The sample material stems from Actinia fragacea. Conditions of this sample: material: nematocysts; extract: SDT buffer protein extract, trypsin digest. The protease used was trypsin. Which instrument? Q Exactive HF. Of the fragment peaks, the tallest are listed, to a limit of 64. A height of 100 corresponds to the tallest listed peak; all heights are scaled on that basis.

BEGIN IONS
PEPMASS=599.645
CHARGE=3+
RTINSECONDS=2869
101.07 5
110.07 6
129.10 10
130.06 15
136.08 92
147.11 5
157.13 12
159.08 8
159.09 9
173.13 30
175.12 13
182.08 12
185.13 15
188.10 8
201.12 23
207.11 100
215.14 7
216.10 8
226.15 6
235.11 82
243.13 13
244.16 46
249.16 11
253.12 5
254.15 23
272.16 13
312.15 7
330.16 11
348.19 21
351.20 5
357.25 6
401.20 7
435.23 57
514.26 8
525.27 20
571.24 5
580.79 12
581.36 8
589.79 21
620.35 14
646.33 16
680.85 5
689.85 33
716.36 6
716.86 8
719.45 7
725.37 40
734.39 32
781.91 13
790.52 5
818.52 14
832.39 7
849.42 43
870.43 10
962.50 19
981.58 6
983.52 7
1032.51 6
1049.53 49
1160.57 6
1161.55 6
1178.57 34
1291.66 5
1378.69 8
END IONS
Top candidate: AYIASLESLDNGKPYR
ID confidence: 99%
Formula: C80H125N21O26
Calculated mass: 1795.9105 Da
Protein match: Aldehyde dehydrogenase, mitochondrial-like (LOC116289167, A0A6P8H691)
Order not shown by the fragments: A1-Y2, G12-K13, P14-Y15
Annotation: {"immonium Y": 136.08, "int IA-CO": 157.13, "int AS": 159.08, "int SL-CO": 173.13, "y1": 175.12, "int IA": 185.13, "int SL": 201.12, "a2": 207.11, "int LE-CO": 215.14, "int KP": 226.15, "b2": 235.11, "int LE": 243.13, "int IAS-H2O": 254.15, "int IAS": 272.16, "int SLE-H2O": 312.15, "int SLE": 330.16, "b3": 348.19, "int ASLE": 401.20, "y3": 435.23, "y9^2": 525.27, "y10-H2O^2": 580.79, "y10^2": 589.79, "y5": 620.35, "y11^2": 646.33, "y12-H2O^2": 680.85, "y12^2": 689.85, "y13-H2O^2": 716.36, "y13-NH3^2": 716.86, "y13^2": 725.37, "y6": 734.39, "y14^2": 781.91, "y7-NH3": 832.39, "y7": 849.42, "y8": 962.50, "y9-NH3": 1032.51, "y9": 1049.53, "y10-NH3": 1161.55, "y10": 1178.57, "y11": 1291.66, "y12": 1378.69}